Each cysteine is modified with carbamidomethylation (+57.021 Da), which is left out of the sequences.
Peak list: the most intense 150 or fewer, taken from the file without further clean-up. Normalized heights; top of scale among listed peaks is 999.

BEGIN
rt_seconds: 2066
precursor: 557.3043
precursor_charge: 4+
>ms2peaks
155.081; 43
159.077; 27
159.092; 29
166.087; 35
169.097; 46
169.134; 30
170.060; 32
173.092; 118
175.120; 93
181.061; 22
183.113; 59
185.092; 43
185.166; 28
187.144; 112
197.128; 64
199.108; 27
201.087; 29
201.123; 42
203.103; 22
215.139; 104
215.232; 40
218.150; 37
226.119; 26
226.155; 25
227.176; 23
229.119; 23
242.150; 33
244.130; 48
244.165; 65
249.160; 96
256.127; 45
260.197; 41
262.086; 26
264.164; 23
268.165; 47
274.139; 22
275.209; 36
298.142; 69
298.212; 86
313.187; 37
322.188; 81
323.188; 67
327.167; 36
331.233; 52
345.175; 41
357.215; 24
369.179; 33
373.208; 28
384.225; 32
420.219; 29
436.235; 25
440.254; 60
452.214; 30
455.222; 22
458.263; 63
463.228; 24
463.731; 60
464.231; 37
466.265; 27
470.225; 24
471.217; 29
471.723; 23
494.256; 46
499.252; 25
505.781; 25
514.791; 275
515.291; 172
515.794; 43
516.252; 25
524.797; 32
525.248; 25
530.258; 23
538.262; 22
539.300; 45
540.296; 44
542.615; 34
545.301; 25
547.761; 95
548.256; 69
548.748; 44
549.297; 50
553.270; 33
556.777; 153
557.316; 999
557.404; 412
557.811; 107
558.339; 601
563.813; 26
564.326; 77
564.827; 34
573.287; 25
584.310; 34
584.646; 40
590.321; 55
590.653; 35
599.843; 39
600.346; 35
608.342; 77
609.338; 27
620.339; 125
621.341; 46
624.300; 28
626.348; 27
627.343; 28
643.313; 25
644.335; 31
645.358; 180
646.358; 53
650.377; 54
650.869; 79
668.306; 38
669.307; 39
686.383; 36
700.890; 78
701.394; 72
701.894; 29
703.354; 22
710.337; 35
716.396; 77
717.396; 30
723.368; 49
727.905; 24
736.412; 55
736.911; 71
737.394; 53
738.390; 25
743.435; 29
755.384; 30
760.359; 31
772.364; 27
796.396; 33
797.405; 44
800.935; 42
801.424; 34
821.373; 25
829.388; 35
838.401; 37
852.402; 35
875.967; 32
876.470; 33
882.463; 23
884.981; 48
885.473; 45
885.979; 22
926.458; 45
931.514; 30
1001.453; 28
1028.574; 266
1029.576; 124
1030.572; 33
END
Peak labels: y2 at 275.209, y6 at 645.358, y7 at 716.396, y9 at 931.514, y9²⁺ at 466.265, y10 at 1028.574, y10²⁺ at 514.791, y11²⁺ at 564.326, y12²⁺ at 599.843, y13²⁺ at 650.377, y14²⁺ at 700.890, y15²⁺ at 736.412, y16²⁺ at 800.935, y18²⁺ at 884.981, y18³⁺ at 590.321, b2 at 215.139, b4 at 357.215, b5 at 458.263, b7 at 626.348, b8 at 755.384, y6-H2O at 627.343, y10-H2O²⁺ at 505.781, y15-NH3²⁺ at 727.905, y18-H2O²⁺ at 875.967, b2-H2O at 197.128, b3-H2O at 268.165, b5-H2O at 440.254, b7-H2O at 608.342, b8-H2O at 737.394, a2 at 187.144, APG internal at 226.119, TAA internal at 244.130, ATT internal at 274.139, PAE internal at 298.142, PSK internal at 313.187, SEK-H2O internal at 327.167, SEK internal at 345.175, PAEA internal at 369.179, TTAV internal at 373.208, PSKA internal at 384.225, PAEAT internal at 470.225, PGSEK internal at 499.252, y10²⁺ 13C at 515.291, y10²⁺ 13C2 at 515.794, y11²⁺ 13C at 564.827, y18³⁺ 13C at 590.653, y12²⁺ 13C at 600.346, y6 13C at 646.358, y14²⁺ 13C at 701.394, y14²⁺ 13C2 at 701.894, y7 13C at 717.396, y15²⁺ 13C at 736.911, y18-H2O²⁺ 13C at 876.470, y10 13C at 1029.576, y10 13C2 at 1030.572
Candidates, best first: {"LTAATPAEATTAVPSKAPGSEKK": 0.99}
Modifications: none; Precursor error: -1.0 ppm; Backbone bonds with an ion: 14 of 22; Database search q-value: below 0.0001; Protein match: Uncharacterized protein (Esi_0075_0023, D7G6H8); Species: Ectocarpus siliculosus; Residues whose order the peaks leave open: L1-T2, P6-A7, S15-K16, P18-E21

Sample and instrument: Source organism: Ectocarpus siliculosus. Experimental condition: strain: Ec32; material: histones from isolated nuclei; extract: acid-extracted histones, SDS-PAGE gel band, protease digest. Protein cleavage by trypsin. Acquisition details: instrument Q Exactive HF-X, fragmentation HCD.